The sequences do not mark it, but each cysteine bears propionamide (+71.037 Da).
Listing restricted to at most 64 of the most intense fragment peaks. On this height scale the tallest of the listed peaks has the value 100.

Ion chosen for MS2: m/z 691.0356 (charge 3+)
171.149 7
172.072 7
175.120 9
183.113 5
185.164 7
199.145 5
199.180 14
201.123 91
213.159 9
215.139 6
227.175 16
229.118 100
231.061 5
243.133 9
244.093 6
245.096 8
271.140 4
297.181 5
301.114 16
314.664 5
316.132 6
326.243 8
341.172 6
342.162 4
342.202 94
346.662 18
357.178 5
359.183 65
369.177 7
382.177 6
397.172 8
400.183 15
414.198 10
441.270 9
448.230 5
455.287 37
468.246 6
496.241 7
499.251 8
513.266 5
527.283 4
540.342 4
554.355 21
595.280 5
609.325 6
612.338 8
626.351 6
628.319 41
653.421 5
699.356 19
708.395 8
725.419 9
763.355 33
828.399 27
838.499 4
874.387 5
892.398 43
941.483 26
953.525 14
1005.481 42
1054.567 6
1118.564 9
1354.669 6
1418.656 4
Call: DILIVVGNEIIEAPM(ox)AW(ox)R
Estimated probability: 70%
Precursor neutral mass: 2070.085 Da
Fragment ions: int(VV-CO) 171.15 | int(GN) 172.07 | y_1 175.12 | int(IV-CO) 185.16 | int(VV) 199.15 | int(IL-CO) 199.18 | a_2 201.12 | int(IV) 213.16 | int(EI-CO) 215.14 | int(IL) 227.18 | b_2 229.12 | int(EI) 243.13 | int(NE) 244.09 | int(PM(ox)) 245.10 | int(VGN) 271.14 | int(GNE) 301.11 | y_5-CH4SO 2+ 314.66 | int(APM(ox)) 316.13 | int(LIV) 326.24 | b_3 342.20 | y_5 2+ 346.66 | int(NEI) 357.18 | y_2-H2O 359.18 | y_6 2+ 382.18 | int(VGNE) 400.18 | int(GNEI) 414.20 | y_3 448.23 | b_4 455.29 | b_5 554.36 | y_5-CH4SO 628.32 | b_6 653.42 | y_6-CH4SO 699.36 | y_6 763.36 | y_7-CH4SO 828.40 | y_7-H2O 874.39 | y_7 892.40 | y_8-CH4SO 941.48 | b_9 953.53 | y_8 1005.48 | y_9-CH4SO 1054.57 | y_9 1118.56 | y_12-CH4SO 1354.67

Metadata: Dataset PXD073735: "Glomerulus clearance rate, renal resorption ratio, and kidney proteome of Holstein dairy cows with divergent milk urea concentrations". Organism(s): Bos taurus. Experimental condition: strain: German Holstein; material: kidney cortex and medulla; medium: total mixed ration, 15% crude protein. Proteins were digested with trypsin. Source instrument: Q Exactive HF.